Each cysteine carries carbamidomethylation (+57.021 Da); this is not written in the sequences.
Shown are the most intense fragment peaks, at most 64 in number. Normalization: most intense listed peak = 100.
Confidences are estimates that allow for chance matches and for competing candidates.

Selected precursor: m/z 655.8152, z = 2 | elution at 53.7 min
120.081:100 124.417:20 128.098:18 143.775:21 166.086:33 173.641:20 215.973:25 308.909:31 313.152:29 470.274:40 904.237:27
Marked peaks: 166.09 (y1), 313.15 (y2), 470.27 (b4), 120.08 (imm. F)
Plausible peptides:
  LWAVNPEMGFF | 75%

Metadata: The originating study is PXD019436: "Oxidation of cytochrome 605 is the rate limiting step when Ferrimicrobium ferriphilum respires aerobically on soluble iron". The origin of the sample is Ferrimicrobium acidiphilum DSM 19497. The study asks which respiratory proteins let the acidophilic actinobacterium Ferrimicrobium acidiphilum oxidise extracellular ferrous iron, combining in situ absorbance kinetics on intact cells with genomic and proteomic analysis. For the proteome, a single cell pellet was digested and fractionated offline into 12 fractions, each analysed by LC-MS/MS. Experimental condition: strain: DSM 19497; material: cells. Proteins were proteolysed with trypsin. The instrument was Orbitrap Fusion, and the fragmentation method was HCD.